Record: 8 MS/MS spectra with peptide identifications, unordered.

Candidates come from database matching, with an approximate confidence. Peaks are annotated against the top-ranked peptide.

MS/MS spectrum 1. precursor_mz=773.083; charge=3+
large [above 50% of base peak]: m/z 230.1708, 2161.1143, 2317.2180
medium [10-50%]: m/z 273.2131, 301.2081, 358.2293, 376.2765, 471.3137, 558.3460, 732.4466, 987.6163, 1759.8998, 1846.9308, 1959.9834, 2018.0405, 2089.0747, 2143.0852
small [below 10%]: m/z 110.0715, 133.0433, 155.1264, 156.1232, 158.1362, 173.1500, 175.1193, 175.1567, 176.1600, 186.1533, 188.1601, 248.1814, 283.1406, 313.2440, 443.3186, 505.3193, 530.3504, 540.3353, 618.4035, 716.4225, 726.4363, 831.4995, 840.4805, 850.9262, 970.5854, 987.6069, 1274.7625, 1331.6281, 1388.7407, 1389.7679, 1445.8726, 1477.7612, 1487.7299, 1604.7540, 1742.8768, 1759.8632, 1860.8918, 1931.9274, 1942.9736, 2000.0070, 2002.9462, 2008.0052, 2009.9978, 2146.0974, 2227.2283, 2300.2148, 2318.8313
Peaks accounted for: y1 +K[+229.1629] (376.2765), y2 +E (505.3193), y3 +L (618.4035), y4 +N (732.4466), y6 +RV (987.6163), y10 (1477.7612), y13 +PAN (1759.8998), y14 +S (1846.9308), b1 +[+229.1629]-A (301.2081), b2 +G (358.2293), b3 +L (471.3137), b4 +S (558.3460), b6 +PA (726.4363), b7 +N (840.4805), y6-NH3 (970.5854), y13-NH3 (1742.8768), y15-NH3 (1942.9736), y16-NH3 (2000.0070), b4-H2O (540.3353), a1 (273.2131), a3 (443.3186), a4 (530.3504), internal PAN (283.1406), C(cam) immonium (133.0433), tag ion (230.1708)
Proposed sequence: [+229.1629]-AGLSPANC[+57.0215]QSDRVNLEK[+229.1629], secure
Formula: C91[13C]8H167N27[15N]2O32S; Bonds covered: 11 of 16; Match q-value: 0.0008; Neutral mass: 2316.227 Da

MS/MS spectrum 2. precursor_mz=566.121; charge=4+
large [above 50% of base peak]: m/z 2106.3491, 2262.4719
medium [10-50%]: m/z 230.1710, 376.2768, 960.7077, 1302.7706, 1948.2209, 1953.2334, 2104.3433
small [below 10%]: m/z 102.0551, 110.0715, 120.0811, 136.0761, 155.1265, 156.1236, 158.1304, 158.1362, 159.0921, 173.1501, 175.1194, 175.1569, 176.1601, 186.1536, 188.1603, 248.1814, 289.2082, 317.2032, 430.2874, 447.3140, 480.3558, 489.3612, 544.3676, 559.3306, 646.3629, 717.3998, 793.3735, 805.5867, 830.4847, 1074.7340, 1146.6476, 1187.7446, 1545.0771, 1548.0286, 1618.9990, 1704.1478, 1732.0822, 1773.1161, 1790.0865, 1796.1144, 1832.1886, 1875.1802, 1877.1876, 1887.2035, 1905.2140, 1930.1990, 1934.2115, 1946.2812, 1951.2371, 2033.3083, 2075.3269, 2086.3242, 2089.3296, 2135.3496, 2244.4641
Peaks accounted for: y1 +K[+229.1629] (376.2768), y2 +I (489.3612), y4++ +LK[+229.1629] (480.3558), y5 +D (1074.7340), y7 +LK[+229.1629] (1545.0771), y10 +ESA (1832.1886), b1 +[+229.1629]-S (317.2032), b2 +L (430.2874), b3 +E (559.3306), b4 +S (646.3629), b5 +A (717.3998), b6 +L (830.4847), b7 +K[+229.1629] (1187.7446), b8 +D (1302.7706), b10 +LK[+229.1629] (1773.1161), a1 (289.2082), E immonium (102.0551), tag ion (230.1710)
Proposed sequence: [+229.1629]-SLESALK[+229.1629]DLK[+229.1629]IK[+229.1629], secure
Formula: C92[13C]16H189N19[15N]4O27; Bonds covered: 10 of 11; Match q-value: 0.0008; Neutral mass: 2260.455 Da

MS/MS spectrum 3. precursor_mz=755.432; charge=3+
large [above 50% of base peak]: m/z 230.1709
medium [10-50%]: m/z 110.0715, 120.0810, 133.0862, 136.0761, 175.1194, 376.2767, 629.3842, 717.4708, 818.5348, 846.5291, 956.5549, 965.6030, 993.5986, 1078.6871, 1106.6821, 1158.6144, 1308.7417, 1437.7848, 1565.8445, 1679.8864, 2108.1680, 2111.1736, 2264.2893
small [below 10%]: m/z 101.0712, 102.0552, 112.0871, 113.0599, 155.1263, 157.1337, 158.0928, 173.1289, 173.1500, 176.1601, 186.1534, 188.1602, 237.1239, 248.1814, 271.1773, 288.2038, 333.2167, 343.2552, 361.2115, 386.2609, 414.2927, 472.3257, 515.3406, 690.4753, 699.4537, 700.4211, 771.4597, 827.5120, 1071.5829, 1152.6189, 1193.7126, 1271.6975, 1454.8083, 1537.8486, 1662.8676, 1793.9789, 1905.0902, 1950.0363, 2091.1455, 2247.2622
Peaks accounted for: y1 +R (175.1194), y2 +L (288.2038), y4 +LA (472.3257), y6 +NI (699.4537), y7 +Q (827.5120), y8 +E (956.5549), y9 +D (1071.5829), y10 +S (1158.6144), y11 +L (1271.6975), b1 +[+229.1629]-M (361.2115), b3 +K[+229.1629]Q (846.5291), b4 +F (993.5986), b5 +L (1106.6821), b6 +S (1193.7126), b7 +D (1308.7417), b8 +E (1437.7848), b9 +Q (1565.8445), b10 +N (1679.8864), y1-NH3 (158.0928), y2-NH3 (271.1773), b10-NH3 (1662.8676), a1 (333.2167), a2 (690.4753), a3 (818.5348), a4 (965.6030), a5 (1078.6871), a9 (1537.8486), precursor (2264.2893), Q immonium (101.0712), E immonium (102.0552), R-NH3 immonium (112.0871), F immonium (120.0810), tag ion (230.1709)
Proposed sequence: [+229.1629]-MK[+229.1629]QFLSDEQNILALR, secure
Formula: C95[13C]8H172N24[15N]2O28S; Bonds covered: 12 of 14; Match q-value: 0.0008; Neutral mass: 2263.274 Da

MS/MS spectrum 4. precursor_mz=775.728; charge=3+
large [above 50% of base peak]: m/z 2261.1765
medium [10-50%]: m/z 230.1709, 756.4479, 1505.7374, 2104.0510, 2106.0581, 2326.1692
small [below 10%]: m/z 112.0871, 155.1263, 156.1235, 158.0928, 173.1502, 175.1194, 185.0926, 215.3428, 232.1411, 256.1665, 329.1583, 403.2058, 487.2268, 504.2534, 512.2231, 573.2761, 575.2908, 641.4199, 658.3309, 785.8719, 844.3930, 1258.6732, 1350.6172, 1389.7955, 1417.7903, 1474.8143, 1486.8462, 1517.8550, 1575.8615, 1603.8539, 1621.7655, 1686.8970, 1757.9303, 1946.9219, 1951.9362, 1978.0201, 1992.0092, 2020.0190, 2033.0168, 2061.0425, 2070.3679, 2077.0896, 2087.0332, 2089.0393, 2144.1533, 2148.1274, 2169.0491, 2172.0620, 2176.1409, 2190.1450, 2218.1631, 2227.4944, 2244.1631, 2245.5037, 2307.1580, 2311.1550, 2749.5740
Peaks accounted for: y1 +R (175.1194), y2 +G (232.1411), y4 +GN (403.2058), y5 +T (504.2534), y6 +A (575.2908), b2 +[+42.0106]-AA (185.0926), b4 +VK[+229.1629] (641.4199), b5 +D (756.4479), b9 (1417.7903), b10 +G (1474.8143), b11 +E (1603.8539), y1-NH3 (158.0928), y3-NH3 (329.1583), y5-NH3 (487.2268), y7-CH4SO (658.3309), y9-CH4SO (844.3930), y11-CH4SO (1258.6732), y13-CH4SO (1505.7374), y15-CH4SO (1978.0201), y16-CH4SO (2077.0896), y17-CH4SO (2148.1274), b12-CH4SO (1686.8970), b13-CH4SO (1757.9303), a3 (256.1665), a9 (1389.7955), a11 (1575.8615), R-NH3 immonium (112.0871), tag ion (230.1709)
Proposed sequence: [+42.0106]-AAVK[+229.1629]DSC[+57.0215]GK[+229.1629]GEM[+15.9949]ATGNGR, probable
Formula: C88[13C]8H163N27[15N]2O33S2; Bonds covered: 11 of 17; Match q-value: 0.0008; Neutral mass: 2324.162 Da

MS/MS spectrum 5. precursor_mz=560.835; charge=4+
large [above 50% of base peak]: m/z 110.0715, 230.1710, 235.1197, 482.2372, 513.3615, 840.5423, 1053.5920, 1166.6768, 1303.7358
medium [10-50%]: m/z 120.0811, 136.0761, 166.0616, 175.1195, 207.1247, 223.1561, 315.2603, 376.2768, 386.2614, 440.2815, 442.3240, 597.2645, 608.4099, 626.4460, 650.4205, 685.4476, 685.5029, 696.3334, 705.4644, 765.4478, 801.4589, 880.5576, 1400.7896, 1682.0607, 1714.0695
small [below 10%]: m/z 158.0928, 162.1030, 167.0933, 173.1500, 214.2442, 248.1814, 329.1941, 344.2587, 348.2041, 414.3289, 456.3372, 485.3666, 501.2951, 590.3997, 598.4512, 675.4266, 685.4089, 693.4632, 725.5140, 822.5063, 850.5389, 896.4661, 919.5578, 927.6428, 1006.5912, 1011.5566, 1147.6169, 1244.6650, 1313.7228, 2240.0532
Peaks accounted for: y1 +R (175.1195), y4 +SGY (482.2372), y5 +D (597.2645), y6 +V (696.3334), y7 +K[+229.1629] (1053.5920), y8 +I (1166.6768), y9 +H (1303.7358), y10 +P (1400.7896), b2 +[+229.1629]-LV (442.3240), b3 +A (513.3615), b4 +I (626.4460), b5 +V (725.5140), b6 +D (840.5423), y1-NH3 (158.0928), a1 (315.2603), a2 (414.3289), a3 (485.3666), a4 (598.4512), internal PH-CO (207.1247), internal PH (235.1197), internal PHI (348.2041), internal HIK[+229.1629] (608.4099), internal IK[+229.1629]VD (685.4476), internal PHIK[+229.1629] (705.4644), internal PHIK[+229.1629]VD (919.5578), H immonium (110.0715), Y immonium (136.0761), tag ion (230.1710)
Proposed sequence: [+229.1629]-LVAIVDPHIK[+229.1629]VDSGYR, secure
Formula: C97[13C]8H172N24[15N]2O27; Bonds covered: 12 of 15; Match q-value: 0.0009; Neutral mass: 2239.311 Da

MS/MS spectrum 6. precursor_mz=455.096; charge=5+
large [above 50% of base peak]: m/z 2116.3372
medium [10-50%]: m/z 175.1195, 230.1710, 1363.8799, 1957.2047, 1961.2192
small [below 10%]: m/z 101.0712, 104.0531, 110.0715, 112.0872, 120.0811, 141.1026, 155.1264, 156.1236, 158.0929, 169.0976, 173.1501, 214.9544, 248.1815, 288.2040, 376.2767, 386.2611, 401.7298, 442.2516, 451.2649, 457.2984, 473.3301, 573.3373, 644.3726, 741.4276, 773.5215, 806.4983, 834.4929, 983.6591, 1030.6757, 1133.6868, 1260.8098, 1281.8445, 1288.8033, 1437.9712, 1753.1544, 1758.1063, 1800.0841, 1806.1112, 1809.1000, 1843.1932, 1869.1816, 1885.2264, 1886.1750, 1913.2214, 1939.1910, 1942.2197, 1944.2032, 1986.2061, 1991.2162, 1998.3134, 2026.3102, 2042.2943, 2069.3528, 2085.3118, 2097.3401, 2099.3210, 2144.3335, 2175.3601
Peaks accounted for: y1 +R (175.1195), y5 (773.5215), y7 +PI (983.6591), y9 +PK[+229.1629] (1437.9712), b3 +[+229.1629]-SC[+57.0215]K[+229.1629] (834.4929), b5 +PK[+229.1629] (1288.8033), b9 (1913.2214), b10 +L (2026.3102), b11 +A (2097.3401), y1-NH3 (158.0929), a3 (806.4983), a5 (1260.8098), a9 (1885.2264), a10 (1998.3134), a11 (2069.3528), R-NH3 immonium (112.0872), tag ion (230.1710)
Proposed sequence: [+229.1629]-SC[+57.0215]K[+229.1629]PK[+229.1629]PIGK[+229.1629]LAR, probable
Formula: C91[13C]16H187N23[15N]4O23S; Bonds covered: 6 of 11; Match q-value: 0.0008; Neutral mass: 2270.444 Da

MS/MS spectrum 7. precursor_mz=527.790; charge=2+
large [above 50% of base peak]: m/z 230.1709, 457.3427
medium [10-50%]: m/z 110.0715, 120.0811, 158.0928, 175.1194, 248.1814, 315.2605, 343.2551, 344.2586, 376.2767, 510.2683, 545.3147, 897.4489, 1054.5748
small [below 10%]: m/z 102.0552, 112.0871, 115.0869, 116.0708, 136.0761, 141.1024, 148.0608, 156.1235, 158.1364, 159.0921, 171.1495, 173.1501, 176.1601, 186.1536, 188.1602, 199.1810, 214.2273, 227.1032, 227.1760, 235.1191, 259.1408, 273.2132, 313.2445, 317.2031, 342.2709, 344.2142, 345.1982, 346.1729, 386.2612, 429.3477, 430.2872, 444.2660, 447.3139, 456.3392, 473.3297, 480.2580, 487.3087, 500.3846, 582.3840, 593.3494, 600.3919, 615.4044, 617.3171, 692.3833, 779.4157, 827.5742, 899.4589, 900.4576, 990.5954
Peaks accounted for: y1 +R (175.1194), y4 +FST (510.2683), b1 +[+229.1629]-S (317.2031), b2 +L (430.2872), b3 +D (545.3147), b4 +F (692.3833), b5 +S (779.4157), y1-NH3 (158.0928), y2-NH3 (259.1408), y3-NH3 (346.1729), precursor (1054.5748), R-NH3 immonium (112.0871), F immonium (120.0811), tag ion (230.1709)
Proposed sequence: [+229.1629]-SLDFSTR, secure
Formula: C43[13C]4H76N11[15N]O15; Bonds covered: 6 of 6; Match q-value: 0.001; Neutral mass: 1053.565 Da

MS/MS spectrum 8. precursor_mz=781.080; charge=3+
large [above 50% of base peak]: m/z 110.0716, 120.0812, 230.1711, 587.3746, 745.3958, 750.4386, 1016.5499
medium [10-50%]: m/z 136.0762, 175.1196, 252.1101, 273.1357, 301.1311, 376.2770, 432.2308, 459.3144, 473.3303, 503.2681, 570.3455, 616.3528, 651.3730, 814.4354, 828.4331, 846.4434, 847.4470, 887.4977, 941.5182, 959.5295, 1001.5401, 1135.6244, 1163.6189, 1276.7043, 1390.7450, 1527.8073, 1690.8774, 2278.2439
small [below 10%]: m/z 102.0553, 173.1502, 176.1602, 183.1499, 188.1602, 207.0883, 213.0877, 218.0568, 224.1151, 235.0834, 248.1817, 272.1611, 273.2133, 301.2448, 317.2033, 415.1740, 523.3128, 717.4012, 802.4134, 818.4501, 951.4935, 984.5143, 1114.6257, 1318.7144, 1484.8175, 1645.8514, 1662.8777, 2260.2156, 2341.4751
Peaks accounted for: y1 +K[+229.1629] (376.2770), y2 +M[+15.9949] (523.3128), y3 +Q (651.3730), y4 +Y (814.4354), y5 +H (951.4935), b1 +[+229.1629]-S (317.2033), b2 +D (432.2308), b3 +A (503.2681), b4 +L (616.3528), b5 +E (745.3958), b6 +T (846.4434), b7 +L (959.5295), b8 +G (1016.5499), b9 +F (1163.6189), b10 +L (1276.7043), b11 +N (1390.7450), b12 +H (1527.8073), b13 +Y (1690.8774), y2-CH4SO (459.3144), y3-CH4SO (587.3746), y4-CH4SO (750.4386), y5-CH4SO (887.4977), y6-CH4SO (1001.5401), y7-CH4SO (1114.6257), y9-CH4SO (1318.7144), b6-H2O (828.4331), b7-H2O (941.5182), a5 (717.4012), a6 (818.4501), a9 (1135.6244), a13 (1662.8777), internal NH-CO (224.1151), internal NH (252.1101), internal TLG (272.1611), internal HY-CO (273.1357), internal HY (301.1311), internal NHY (415.1740), E immonium (102.0553), H immonium (110.0716), F immonium (120.0812), Y immonium (136.0762), tag ion (230.1711)
Proposed sequence: [+229.1629]-SDALETLGFLNHYQM[+15.9949]K[+229.1629], secure
Formula: C99[13C]8H167N23[15N]2O31S; Bonds covered: 15 of 15; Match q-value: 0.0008; Neutral mass: 2340.218 Da

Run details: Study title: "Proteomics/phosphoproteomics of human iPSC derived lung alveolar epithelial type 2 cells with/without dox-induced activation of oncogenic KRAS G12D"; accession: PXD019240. The sample is from Homo sapiens. The digestion used trypsin. These spectra were measured on Q Exactive HF-X. The software merged each recognised isotope cluster into one peak at charge 1.